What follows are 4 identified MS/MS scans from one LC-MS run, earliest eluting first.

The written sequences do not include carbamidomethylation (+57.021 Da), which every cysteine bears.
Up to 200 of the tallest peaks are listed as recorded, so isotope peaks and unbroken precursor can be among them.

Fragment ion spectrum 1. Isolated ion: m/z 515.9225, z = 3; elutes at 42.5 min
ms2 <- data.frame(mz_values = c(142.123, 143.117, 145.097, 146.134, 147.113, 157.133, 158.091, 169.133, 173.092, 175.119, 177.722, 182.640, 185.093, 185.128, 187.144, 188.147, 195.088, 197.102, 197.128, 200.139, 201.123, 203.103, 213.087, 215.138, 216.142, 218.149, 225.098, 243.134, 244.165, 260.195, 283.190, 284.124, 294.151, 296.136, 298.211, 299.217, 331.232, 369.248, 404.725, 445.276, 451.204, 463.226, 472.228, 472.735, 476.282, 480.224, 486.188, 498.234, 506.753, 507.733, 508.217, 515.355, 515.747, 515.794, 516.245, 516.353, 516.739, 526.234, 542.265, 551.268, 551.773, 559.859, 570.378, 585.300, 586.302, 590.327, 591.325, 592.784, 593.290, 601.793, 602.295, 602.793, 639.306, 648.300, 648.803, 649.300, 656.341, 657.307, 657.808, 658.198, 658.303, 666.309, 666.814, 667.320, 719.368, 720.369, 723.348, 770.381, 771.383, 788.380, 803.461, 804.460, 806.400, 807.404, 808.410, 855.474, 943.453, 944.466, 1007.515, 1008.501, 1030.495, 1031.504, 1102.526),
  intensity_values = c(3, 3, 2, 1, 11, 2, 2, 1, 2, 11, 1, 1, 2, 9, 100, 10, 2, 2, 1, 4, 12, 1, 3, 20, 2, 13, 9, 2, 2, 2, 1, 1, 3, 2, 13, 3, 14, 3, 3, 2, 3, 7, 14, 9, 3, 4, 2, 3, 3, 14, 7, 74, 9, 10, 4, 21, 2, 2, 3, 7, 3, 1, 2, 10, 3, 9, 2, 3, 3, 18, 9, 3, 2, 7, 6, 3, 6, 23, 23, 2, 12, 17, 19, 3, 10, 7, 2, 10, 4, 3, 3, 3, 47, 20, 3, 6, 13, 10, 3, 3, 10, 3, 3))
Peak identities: 175.119 -> y1 +R; 476.282 -> y4 +STL; 590.327 -> y5 +N; 719.368 -> y6 +E; 806.400 -> y7 +S; 943.453 -> y8 +H; 472.228 -> y8(2+); 1030.495 -> y9 +S; 551.268 -> y10(2+) +A; 601.793 -> y11(2+) +T; 666.309 -> y12(2+) +E; 215.138 -> b2 +TL; 158.091 -> y1-NH3; 788.380 -> y7-H2O; 463.226 -> y8-H2O(2+); 542.265 -> y10-H2O(2+); 592.784 -> y11-H2O(2+); 657.307 -> y12-H2O(2+); 197.128 -> b2-H2O; 187.144 -> a2; 145.097 -> int. TA-CO; 173.092 -> int. TA; 197.102 -> int. SH-CO; 225.098 -> int. SH; 243.134 -> int. LE; 296.136 -> int. ASH; 188.147 -> a2 M+1; 216.142 -> b2 M+1; 551.773 -> y10(2+) M+1; 591.325 -> y5 M+1; 593.290 -> y11-H2O(2+) M+1; 602.295 -> y11(2+) M+1; 602.793 -> y11(2+) M+2; 657.808 -> y12-H2O(2+) M+1; 666.814 -> y12(2+) M+1; 667.320 -> y12(2+) M+2; 720.369 -> y6 M+1; 807.404 -> y7 M+1; 808.410 -> y7 M+2; 1031.504 -> y9 M+1
Best hit: TLETASHSENSTLR
P(correct): 99%
Protein: 2-oxoglutarate-dependent ethylene/succinate-forming enzyme (B9G79_16060, A0A1Z3NBX3)
Species: Bdellovibrio bacteriovorus
Order not fixed by the main ion series: T1-L2, S11-L13

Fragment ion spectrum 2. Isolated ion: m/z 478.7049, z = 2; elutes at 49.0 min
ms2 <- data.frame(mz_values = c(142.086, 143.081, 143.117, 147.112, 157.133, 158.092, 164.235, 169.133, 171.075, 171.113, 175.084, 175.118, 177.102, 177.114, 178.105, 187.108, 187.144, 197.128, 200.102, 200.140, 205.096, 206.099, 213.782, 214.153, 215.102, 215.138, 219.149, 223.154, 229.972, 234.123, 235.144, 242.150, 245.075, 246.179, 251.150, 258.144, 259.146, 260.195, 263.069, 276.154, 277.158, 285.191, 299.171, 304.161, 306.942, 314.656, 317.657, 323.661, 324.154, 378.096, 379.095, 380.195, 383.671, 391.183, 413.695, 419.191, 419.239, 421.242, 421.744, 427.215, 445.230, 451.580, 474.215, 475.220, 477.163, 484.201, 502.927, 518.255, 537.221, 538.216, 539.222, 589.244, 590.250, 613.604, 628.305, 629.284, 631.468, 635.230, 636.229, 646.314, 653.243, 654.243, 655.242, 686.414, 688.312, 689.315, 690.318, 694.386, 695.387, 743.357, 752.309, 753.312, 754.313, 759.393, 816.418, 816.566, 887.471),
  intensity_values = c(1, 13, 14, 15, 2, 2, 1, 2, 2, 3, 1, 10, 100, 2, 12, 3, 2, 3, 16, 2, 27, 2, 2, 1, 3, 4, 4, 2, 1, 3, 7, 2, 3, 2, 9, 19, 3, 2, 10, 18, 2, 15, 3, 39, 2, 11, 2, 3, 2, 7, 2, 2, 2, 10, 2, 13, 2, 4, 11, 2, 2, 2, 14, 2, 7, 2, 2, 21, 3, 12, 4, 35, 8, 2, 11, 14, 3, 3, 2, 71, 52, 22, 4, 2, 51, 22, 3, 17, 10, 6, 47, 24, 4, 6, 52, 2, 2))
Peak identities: 147.112 -> y1 +K; 276.154 -> y2 +E; 391.183 -> y3 +D; 538.216 -> y4 +M(ox); 653.243 -> y5 +D; 752.309 -> y6 +V; 205.096 -> b2 +GF; 304.161 -> b3 +V; 419.191 -> b4 +D; 258.144 -> y2-H2O; 474.215 -> y4-CH4SO; 589.244 -> y5-CH4SO; 635.230 -> y5-H2O; 688.312 -> y6-CH4SO; 177.102 -> a2; 187.108 -> int. VD-CO; 215.102 -> int. VD; 245.075 -> int. DE; 263.069 -> int. DM(ox); 378.096 -> int. DM(ox)D; 477.163 -> int. VDM(ox)D; 178.105 -> a2 M+1; 206.099 -> b2 M+1; 259.146 -> y2-H2O M+1; 277.158 -> y2 M+1; 475.220 -> y4-CH4SO M+1; 539.222 -> y4 M+1; 590.250 -> y5-CH4SO M+1; 636.229 -> y5-H2O M+1; 654.243 -> y5 M+1; 655.242 -> y5 M+2; 689.315 -> y6-CH4SO M+1; 690.318 -> y6-CH4SO M+2; 753.312 -> y6 M+1; 754.313 -> y6 M+2
Best hit: GFVDM(ox)DEK
P(correct): 99%
Order not fixed by the main ion series: G1-F2

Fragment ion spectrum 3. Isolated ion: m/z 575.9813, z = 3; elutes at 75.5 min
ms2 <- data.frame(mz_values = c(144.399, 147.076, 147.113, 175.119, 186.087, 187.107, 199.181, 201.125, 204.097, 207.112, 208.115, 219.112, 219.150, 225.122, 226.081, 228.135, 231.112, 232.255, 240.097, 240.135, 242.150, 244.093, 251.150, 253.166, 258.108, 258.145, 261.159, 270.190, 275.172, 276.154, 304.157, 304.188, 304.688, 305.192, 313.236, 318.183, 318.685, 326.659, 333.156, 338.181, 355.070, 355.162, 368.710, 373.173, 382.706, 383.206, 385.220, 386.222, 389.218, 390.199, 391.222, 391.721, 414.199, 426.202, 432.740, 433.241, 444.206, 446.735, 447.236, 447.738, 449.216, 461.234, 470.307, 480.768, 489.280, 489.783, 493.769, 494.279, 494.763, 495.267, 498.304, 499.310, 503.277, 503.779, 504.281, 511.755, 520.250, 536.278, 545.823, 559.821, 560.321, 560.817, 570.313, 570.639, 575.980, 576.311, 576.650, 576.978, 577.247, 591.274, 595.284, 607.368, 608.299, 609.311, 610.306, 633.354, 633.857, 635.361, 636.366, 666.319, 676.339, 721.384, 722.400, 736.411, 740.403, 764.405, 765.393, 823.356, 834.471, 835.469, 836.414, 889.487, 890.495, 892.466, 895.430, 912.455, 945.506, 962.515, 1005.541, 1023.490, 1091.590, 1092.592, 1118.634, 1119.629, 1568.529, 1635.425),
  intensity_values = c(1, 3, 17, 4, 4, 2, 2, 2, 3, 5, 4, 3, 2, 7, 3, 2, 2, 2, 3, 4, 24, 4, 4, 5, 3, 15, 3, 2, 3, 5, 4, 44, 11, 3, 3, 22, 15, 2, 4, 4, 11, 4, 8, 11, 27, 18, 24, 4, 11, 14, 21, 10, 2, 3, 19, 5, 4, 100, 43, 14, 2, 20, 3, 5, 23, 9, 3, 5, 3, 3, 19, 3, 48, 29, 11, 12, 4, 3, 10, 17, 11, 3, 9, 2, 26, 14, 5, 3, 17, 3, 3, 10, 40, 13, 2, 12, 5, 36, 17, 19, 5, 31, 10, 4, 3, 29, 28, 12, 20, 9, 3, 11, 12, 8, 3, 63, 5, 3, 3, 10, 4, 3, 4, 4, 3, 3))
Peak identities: 147.113 -> y1 +K; 276.154 -> y2 +E; 390.199 -> y3 +N; 461.234 -> y4 +A; 608.299 -> y5 +F; 721.384 -> y6 +L; 834.471 -> y7 +L; 962.515 -> y8 +Q; 270.190 -> b2 +IR; 385.220 -> b3 +D; 498.304 -> b4 +L; 635.361 -> b5 +H; 318.183 -> b5(2+); 764.405 -> b6 +E; 382.706 -> b6(2+); 892.466 -> b7 +Q; 446.735 -> b7(2+); 1005.541 -> b8 +L; 503.277 -> b8(2+); 1118.634 -> b9 +L; 559.821 -> b9(2+); 633.354 -> b10(2+) +F; 258.145 -> y2-H2O; 373.173 -> y3-NH3; 444.206 -> y4-NH3; 591.274 -> y5-NH3; 945.506 -> y8-NH3; 253.166 -> b2-NH3; 494.279 -> b8-H2O(2+); 494.763 -> b8-NH3(2+); 470.307 -> a4; 607.368 -> a5; 736.411 -> a6; 570.313 -> precursor-NH3(3+); 575.980 -> precursor(3+); 186.087 -> int. AN; 219.112 -> int. FA; 226.081 -> int. NE-H2O; 240.097 -> int. EQ-H2O; 242.150 -> int. QL; 244.093 -> int. NE; 251.150 -> int. LH; 258.108 -> int. EQ; 261.159 -> int. LF; 333.156 -> int. FAN; 318.685 -> b5(2+) M+1; 383.206 -> b6(2+) M+1; 386.222 -> b3 M+1; 447.236 -> b7(2+) M+1; 447.738 -> b7(2+) M+2; 495.267 -> b8-NH3(2+) M+1; 499.310 -> b4 M+1; 503.779 -> b8(2+) M+1; 504.281 -> b8(2+) M+2; 560.321 -> b9(2+) M+1; 576.311 -> precursor(3+) M+1; 576.650 -> precursor(3+) M+2; 633.857 -> b10(2+) M+1; 636.366 -> b5 M+1; 835.469 -> y7 M+1; 1119.629 -> b9 M+1
Best hit: IRDLHEQLLFANEK
P(correct): 99%
Order not fixed by the main ion series: I1-R2

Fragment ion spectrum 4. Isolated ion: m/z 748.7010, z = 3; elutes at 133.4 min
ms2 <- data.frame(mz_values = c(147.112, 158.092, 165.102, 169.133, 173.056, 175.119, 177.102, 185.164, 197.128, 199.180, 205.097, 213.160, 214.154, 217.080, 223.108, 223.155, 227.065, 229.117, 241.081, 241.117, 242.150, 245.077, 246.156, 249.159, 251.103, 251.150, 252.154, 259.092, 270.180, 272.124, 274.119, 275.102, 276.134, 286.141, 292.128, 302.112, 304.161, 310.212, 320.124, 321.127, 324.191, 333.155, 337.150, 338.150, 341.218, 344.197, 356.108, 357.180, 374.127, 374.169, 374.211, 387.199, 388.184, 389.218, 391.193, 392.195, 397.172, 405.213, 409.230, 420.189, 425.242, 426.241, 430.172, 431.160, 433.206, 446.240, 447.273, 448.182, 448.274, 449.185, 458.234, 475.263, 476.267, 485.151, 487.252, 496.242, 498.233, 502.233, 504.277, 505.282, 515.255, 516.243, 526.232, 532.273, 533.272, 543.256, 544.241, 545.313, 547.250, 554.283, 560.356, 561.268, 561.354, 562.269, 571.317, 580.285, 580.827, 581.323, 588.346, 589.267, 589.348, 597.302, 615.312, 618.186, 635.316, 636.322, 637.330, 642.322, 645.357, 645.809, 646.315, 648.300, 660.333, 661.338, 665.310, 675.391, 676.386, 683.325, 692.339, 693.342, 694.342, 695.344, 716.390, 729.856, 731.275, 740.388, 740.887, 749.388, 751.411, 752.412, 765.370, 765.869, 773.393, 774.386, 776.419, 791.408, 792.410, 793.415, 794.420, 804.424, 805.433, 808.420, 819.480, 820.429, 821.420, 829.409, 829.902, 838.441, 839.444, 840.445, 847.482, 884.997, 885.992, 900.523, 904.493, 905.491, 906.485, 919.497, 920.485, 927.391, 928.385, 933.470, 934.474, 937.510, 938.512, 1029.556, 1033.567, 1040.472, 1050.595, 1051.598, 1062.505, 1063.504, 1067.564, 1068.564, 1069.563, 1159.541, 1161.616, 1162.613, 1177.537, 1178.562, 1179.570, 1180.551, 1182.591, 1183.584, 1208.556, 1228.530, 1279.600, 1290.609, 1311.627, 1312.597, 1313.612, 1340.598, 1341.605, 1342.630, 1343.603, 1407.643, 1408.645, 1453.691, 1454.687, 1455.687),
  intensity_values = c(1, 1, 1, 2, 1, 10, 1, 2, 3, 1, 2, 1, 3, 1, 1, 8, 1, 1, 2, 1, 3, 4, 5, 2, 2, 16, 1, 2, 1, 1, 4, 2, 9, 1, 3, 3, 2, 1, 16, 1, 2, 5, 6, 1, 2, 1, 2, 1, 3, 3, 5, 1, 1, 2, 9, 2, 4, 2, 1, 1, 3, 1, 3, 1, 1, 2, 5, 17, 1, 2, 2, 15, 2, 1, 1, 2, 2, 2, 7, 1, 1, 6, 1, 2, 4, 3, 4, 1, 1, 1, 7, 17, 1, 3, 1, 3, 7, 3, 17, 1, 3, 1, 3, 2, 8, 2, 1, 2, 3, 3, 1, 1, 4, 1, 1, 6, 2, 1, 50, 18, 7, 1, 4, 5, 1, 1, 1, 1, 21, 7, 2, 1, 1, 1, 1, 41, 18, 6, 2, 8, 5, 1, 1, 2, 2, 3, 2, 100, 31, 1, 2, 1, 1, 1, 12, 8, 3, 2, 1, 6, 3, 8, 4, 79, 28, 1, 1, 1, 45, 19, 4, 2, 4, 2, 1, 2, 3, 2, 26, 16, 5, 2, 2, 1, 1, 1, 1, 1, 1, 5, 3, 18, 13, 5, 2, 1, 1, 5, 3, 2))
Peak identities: 175.119 -> y1 +R; 304.161 -> y2 +E; 391.193 -> y3 +S; 504.277 -> y4 +L; 635.316 -> y5 +M; 692.339 -> y6 +G; 791.408 -> y7 +V; 904.493 -> y8 +I; 1067.564 -> y9 +Y; 1182.591 -> y10 +D; 1311.627 -> y11 +E; 251.150 -> b2 +HL; 447.273 -> b4 +PV; 560.356 -> b5 +L; 675.391 -> b6 +D; 804.424 -> b7 +E; 933.470 -> b8 +E; 1062.505 -> b9 +E; 1177.537 -> b10 +D; 589.267 -> b10(2+); 1340.598 -> b11 +Y; 1453.691 -> b12 +I; 158.092 -> y1-NH3; 374.169 -> y3-NH3; 487.252 -> y4-NH3; 773.393 -> y7-H2O; 774.386 -> y7-NH3; 387.199 -> y7-H2O(2+); 458.234 -> b8-H2O(2+); 1159.541 -> b10-H2O; 223.155 -> a2; 1312.597 -> a11; 270.180 -> int. IVG; 310.212 -> int. LPV; 425.242 -> int. PVLD; 554.283 -> int. PVLDE; 683.325 -> int. PVLDEE; 252.154 -> b2 M+1; 392.195 -> y3 M+1; 448.274 -> b4 M+1; 505.282 -> y4 M+1; 561.354 -> b5 M+1; 636.322 -> y5 M+1; 637.330 -> y5 M+2; 693.342 -> y6 M+1; 694.342 -> y6 M+2; 695.344 -> y6 M+3; 792.410 -> y7 M+1; 793.415 -> y7 M+2; 794.420 -> y7 M+3; 805.433 -> b7 M+1; 905.491 -> y8 M+1; 934.474 -> b8 M+1; 1063.504 -> b9 M+1; 1068.564 -> y9 M+1; 1069.563 -> y9 M+2; 1341.605 -> b11 M+1; 1454.687 -> b12 M+1; 1455.687 -> b12 M+2
Best hit: HLPVLDEEEDYIVGMLSER
P(correct): 99%
Protein: CBS domain-containing protein (Bd3203, Q6MIF6)
Species: Bdellovibrio bacteriovorus
Order not fixed by the main ion series: H1-L2, P3-V4

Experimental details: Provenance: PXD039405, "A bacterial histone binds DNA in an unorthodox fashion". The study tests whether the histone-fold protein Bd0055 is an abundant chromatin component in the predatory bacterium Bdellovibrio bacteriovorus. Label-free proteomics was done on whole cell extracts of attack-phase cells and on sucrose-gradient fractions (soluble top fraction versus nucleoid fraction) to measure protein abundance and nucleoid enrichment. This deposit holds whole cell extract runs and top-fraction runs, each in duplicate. The sample: organism: Bdellovibrio bacteriovorus; material: cells; extract: whole cell extract; method: Q Exactive, HCD, 120 min gradient. The digest was prepared with trypsin. Precursor fragmentation: HCD.